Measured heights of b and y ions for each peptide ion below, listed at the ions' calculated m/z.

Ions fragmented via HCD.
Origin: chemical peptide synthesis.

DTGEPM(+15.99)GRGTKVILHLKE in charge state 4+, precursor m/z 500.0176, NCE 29
148.060 10 y1+
217.082 21 b2+
274.103 1 b3+
276.155 8 y2+
320.195 1 y5++
376.737 2 y6++
389.239 4 y3+
403.146 3 b4+
426.271 1 y7++
450.945 1 y12+++
491.257 2 b14+++
526.298 8 y4+
532.308 100 y14+++
575.322 6 y15+++
594.329 76 y16+++
617.337 1 b17+++
628.012 3 y17+++
639.382 4 y5+
675.914 2 y12++
749.432 2 y13++
752.466 3 y6+
797.958 21 y14++
851.535 2 y7+

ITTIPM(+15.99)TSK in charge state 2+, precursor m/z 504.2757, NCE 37
147.113 3 y1+
215.139 15 b2+
234.145 4 y2+
290.144 3 y5++
316.187 1 b3+
335.193 14 y3+
346.686 1 y6++
482.228 5 y4+
579.281 100 y5+
692.365 6 y6+
793.412 8 y7+
894.460 5 y8+

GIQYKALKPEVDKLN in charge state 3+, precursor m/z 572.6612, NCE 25
133.061 16 y1+
171.113 15 b2+
246.145 4 y2+
299.171 23 b3+
374.240 2 y3+
407.719 100 y7++
451.777 3 b8++
462.235 6 b4+
471.766 9 y8++
489.267 3 y4+
500.303 3 b9++
528.308 3 y9++
563.827 16 y10++
564.824 4 b10++
588.335 8 y5+
590.330 2 b5+
614.358 1 b11++
627.874 15 y11++
661.367 6 b6+
671.872 3 b12++
709.406 27 y12++
717.378 3 y6+
735.919 8 b13++
773.435 23 y13++
774.451 19 b7+
792.461 12 b14++
814.430 20 y7+
902.546 11 b8+
942.525 1 y8+
1126.647 1 y10+

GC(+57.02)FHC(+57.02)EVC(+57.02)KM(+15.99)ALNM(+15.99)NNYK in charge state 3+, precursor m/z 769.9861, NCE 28
147.113 36 y1+
218.059 39 b2+
310.176 19 y2+
502.187 44 b4+
538.262 15 y4+
565.752 18 y9++
629.800 31 y10++
662.217 13 b5+
663.248 34 b10++
685.297 18 y5+
698.767 67 b11++
709.815 30 y11++
755.309 55 b12++
791.260 55 b6+
799.340 96 y6+
812.330 33 b13++
890.328 100 b7+
903.886 71 y14++
912.424 53 y7+
972.415 47 y15++
983.461 65 y8+
999.891 18 b16++
1045.949 46 y16++
1050.359 82 b8+
1130.497 30 y9+
1178.454 57 b9+

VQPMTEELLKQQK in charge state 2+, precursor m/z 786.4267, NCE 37
147.113 29 y1+
228.134 100 b2+
275.171 20 y2+
325.187 12 b3+
403.230 25 y3+
531.325 82 y4+
558.817 17 y9++
624.337 7 y10++
644.409 47 y5+
649.345 14 b11++
672.863 56 y11++
757.493 35 y6+
886.536 40 y7+
1015.578 25 y8+
1116.626 71 y9+
1247.666 19 y10+
1344.719 60 y11+

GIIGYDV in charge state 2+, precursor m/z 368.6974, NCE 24
118.086 58 y1+
233.113 21 y2+
504.282 9 b5+
619.309 100 b6+

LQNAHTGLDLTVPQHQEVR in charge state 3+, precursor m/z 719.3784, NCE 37
175.119 9 y1+
242.150 13 b2+
274.187 16 y2+
334.677 7 y5++
356.193 4 b3+
398.707 1 y6++
403.230 4 y3+
418.225 1 b8++
427.230 3 b4+
447.233 23 y7++
475.738 9 b9++
496.767 2 y8++
531.289 13 y4+
532.280 4 b10++
564.289 7 b5+
582.804 1 b11++
603.833 1 y10++
665.337 6 b6+
668.347 25 y5+
722.358 3 b7+
796.406 9 y6+
835.442 5 b8+
865.453 2 y15++
877.453 3 b16++
893.459 100 y7+
950.469 20 b9+
992.527 8 y8+
1063.553 6 b10+
1093.575 5 y9+
1164.601 3 b11+
1206.659 2 y10+
1263.669 1 b12+
1321.686 2 y11+
1491.791 2 y13+
1592.839 1 y14+